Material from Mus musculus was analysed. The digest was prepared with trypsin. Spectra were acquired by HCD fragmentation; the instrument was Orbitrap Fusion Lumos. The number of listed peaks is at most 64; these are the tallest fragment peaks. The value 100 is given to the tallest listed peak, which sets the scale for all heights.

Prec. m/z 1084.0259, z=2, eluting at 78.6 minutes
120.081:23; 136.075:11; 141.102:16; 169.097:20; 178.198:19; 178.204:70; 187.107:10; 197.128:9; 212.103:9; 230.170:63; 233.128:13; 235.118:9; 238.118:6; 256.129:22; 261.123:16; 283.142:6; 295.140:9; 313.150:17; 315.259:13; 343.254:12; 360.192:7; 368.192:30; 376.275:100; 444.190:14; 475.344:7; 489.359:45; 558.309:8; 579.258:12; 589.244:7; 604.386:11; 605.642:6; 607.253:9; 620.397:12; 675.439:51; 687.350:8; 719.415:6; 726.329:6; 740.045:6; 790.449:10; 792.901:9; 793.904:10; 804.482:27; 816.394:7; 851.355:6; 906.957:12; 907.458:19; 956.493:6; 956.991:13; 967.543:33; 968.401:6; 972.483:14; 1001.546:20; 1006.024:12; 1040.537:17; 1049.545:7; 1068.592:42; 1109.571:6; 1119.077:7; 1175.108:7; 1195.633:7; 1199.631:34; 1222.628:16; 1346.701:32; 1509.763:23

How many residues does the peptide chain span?
A total of 16 residues.

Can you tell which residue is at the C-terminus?
Lysine, symbol K.

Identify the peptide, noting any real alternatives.
DVPASGMYFMTYEWLK(+229.16) [0.99]

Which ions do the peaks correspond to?
376.275 y(1); 489.359 y(2); 675.439 y(3); 804.482 y(4); 967.543 y(5); 1068.592 y(6); 1199.631 y(7); 1346.701 y(8); 1509.763 y(9); 187.107 a(2); 238.118 internal PAS-H2O; 256.129 internal PAS; 313.150 internal PASG; 444.190 internal PASGM; 607.253 internal PASGMY; 120.081 Imm-F; 136.075 Imm-Y; 230.170 cleaved tag